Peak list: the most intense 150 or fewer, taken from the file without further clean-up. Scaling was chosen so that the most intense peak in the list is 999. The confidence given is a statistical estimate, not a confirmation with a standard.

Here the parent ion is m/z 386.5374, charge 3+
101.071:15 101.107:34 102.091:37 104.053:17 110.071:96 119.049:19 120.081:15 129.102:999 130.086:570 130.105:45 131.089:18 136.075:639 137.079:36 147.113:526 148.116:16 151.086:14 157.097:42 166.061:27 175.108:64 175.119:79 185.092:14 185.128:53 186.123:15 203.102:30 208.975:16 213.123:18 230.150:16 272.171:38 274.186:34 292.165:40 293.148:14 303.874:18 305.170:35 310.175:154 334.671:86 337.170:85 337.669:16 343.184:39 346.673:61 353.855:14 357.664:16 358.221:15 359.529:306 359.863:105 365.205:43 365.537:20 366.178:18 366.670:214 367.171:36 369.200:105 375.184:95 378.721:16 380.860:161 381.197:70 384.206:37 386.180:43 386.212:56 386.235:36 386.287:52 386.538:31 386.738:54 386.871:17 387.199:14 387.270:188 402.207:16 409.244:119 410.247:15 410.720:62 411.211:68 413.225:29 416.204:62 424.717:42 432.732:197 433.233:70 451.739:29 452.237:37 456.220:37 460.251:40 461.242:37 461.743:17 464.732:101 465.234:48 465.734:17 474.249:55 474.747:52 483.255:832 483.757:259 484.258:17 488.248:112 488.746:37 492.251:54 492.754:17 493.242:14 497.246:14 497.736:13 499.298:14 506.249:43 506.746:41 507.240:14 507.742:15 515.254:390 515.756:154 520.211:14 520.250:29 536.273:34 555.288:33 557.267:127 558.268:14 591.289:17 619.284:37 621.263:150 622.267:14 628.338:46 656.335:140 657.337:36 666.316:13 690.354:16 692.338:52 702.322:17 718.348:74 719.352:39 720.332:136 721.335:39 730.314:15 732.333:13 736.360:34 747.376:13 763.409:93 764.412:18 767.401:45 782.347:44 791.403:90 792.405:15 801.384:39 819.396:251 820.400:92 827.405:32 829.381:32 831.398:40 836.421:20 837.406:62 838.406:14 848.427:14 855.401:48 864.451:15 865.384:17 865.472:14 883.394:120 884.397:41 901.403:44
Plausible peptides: {"KTTM(+15.99)RDVYK": 0.99}
Modifications: oxidation on M4 | Formula: C49H84N14O16S | Calculated monoisotopic mass: 1156.5910 Da | Error: -0.6 ppm | Matched intensity: 58% | Bond coverage: 6 of 8 | From protein: Rab GDP dissociation inhibitor beta (GDI2, P50395) | Measured neutral mass: 1156.590 Da
Peaks accounted for: 147.113 = y1 | 310.175 = y2 | 409.244 = y3 | 827.405 = y6 | 464.732 = y7²⁺ | 515.254 = y8²⁺ | 230.150 = b2 | 375.184 = b6²⁺ | 848.427 = b7 | 424.717 = b7²⁺ | 506.249 = b8²⁺ | 129.102 = y1-H2O | 130.086 = y1-NH3 | 292.165 = y2-H2O | 293.148 = y2-NH3 | 507.240 = y4-NH3 | 763.409 = y6-CH4SO | 864.451 = y7-CH4SO | 432.732 = y7-CH4SO²⁺ | 456.220 = y7-NH3²⁺ | 483.255 = y8-CH4SO²⁺ | 213.123 = b2-NH3 | 157.097 = b3-H2O²⁺ | 732.333 = b6-NH3 | 366.178 = b6-H2O²⁺ | 366.670 = b6-NH3²⁺ | 831.398 = b7-NH3 | 416.204 = b7-NH3²⁺ | 497.246 = b8-H2O²⁺ | 497.736 = b8-NH3²⁺ | 101.107 = a1 | 365.205 = precursor-CH4SO³⁺ | 380.860 = precursor-NH3³⁺ | 386.538 = precursor³⁺ | 104.053 = Imm-M | 136.075 = Imm-Y | 130.105 = y1-H2O isotope | 131.089 = y1-NH3 isotope | 137.079 = Imm-Y isotope | 148.116 = y1 isotope | 365.537 = precursor-CH4SO³⁺ isotope | 367.171 = b6-NH3²⁺ isotope | 381.197 = precursor-NH3³⁺ isotope | 386.871 = precursor³⁺ isotope | 410.247 = y3 isotope | 433.233 = y7-CH4SO²⁺ isotope | 465.234 = y7²⁺ isotope | 465.734 = y7²⁺ 2nd isotope | 483.757 = y8-CH4SO²⁺ isotope | 484.258 = y8-CH4SO²⁺ 2nd isotope | 506.746 = b8²⁺ isotope | 515.756 = y8²⁺ isotope | 764.412 = y6-CH4SO isotope

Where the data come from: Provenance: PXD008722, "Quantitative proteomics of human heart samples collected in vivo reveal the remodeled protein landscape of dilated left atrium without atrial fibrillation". The sample was prepared from Homo sapiens. Experimental condition: material: right atrium biopsy; clinical group: mitral valve regurgitation; fraction: 1. The protease here was trypsin. Instrument: Q Exactive (fragmentation by HCD).